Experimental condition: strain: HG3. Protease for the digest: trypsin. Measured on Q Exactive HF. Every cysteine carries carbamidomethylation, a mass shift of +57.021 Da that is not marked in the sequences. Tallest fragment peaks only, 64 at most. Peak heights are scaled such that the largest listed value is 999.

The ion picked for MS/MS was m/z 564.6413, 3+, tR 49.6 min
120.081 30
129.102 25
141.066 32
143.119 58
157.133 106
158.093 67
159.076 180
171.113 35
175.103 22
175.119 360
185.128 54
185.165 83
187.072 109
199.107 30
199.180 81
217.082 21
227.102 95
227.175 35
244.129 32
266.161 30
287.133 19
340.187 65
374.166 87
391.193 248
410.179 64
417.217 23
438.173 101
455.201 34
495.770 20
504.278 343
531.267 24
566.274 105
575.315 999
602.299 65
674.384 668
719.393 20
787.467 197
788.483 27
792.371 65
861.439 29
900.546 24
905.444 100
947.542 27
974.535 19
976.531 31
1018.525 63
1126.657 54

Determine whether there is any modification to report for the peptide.
No, nothing to report.

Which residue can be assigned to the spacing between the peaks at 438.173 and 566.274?
The observed gap, 128.101, agrees with the residue mass of lysine (K), 128.095.

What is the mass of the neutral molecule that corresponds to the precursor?
Mass (neutral) 1690.902 Da, computed as (m/z − 1.00728) × 3.

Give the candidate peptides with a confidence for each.
DANHKPELLVALSER (0.98)

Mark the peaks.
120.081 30 ?
129.102 25 ?
141.066 32 ?
143.119 58 VA-CO internal
157.133 106 ?
158.093 67 y1-NH3
159.076 180 a2
171.113 35 VA internal
175.103 22 ?
175.119 360 y1
185.128 54 ?
185.165 83 ?
187.072 109 b2
199.107 30 PE-CO internal
199.180 81 LL-CO internal
217.082 21 SE internal
227.102 95 PE internal
227.175 35 LL internal
244.129 32 y4-NH3++
266.161 30 HK internal
287.133 19 y2-NH3
340.187 65 PEL internal
374.166 87 y3-NH3
391.193 248 y3
410.179 64 a4
417.217 23 ?
438.173 101 b4
455.201 34 ?
495.770 20 ?
504.278 343 y4
531.267 24 ?
566.274 105 b5
575.315 999 y5
602.299 65 ?
674.384 668 y6
719.393 20 ?
787.467 197 y7
788.483 27 ?
792.371 65 b7
861.439 29 ?
900.546 24 y8
905.444 100 b8
947.542 27 ?
974.535 19 ?
976.531 31 ?
1018.525 63 b9
1126.657 54 y10
Another precursor seems to contribute: LAEDRYLIIANAGNR, 3+, precursor 563.64. Ions: b2 (185.128), y4 (417.217), y5 (531.267), y6 (602.299), b8 (974.535)